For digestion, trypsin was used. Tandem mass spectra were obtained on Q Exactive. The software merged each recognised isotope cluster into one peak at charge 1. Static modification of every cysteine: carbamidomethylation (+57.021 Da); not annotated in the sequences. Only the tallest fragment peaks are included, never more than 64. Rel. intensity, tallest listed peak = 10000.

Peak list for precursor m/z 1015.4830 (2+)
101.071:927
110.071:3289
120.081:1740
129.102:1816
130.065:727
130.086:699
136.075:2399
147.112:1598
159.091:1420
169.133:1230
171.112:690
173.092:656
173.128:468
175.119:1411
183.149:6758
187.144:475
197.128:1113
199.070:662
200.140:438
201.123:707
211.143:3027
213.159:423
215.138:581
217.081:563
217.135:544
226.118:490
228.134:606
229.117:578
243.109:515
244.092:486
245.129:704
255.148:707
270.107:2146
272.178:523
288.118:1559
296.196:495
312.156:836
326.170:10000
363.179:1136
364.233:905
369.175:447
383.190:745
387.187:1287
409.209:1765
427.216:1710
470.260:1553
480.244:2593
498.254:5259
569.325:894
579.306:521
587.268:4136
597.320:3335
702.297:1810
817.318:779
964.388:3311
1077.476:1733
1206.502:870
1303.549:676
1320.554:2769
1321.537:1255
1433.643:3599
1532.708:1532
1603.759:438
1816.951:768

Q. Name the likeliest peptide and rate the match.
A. PIDTAVINELFDDSHGMR - firm, 99%

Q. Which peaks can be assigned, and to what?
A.
326.17: b3
183.15: a2
498.25: b5
587.27: y5
1433.64: y12
597.32: b6
964.39: y8
110.07: imm H
211.14: b2
1320.55: y11
480.24: b5-H2O
270.11: internal DTA-H2O
702.30: y6
409.21: b4-H2O
120.08: imm F
1077.48: y9
427.22: b4
288.12: internal DTA
470.26: a5
1532.71: y13
175.12: y1
387.19: internal DTAV
363.18: y3
569.33: a6
1206.50: y10
817.32: y7
201.12: internal ID-CO
171.11: internal AV
199.07: internal DT-H2O
173.09: internal TA
228.13: internal IN
229.12: internal ID
217.08: internal DT
579.31: b6-H2O
244.09: internal NE
200.14: internal IN-CO
1603.76: y14
213.16: internal VI

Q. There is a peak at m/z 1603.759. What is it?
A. The ion observed at m/z 1603.759 is y14. It represents the last 14 residues (AVINELFDDSHGMR), charge 1+.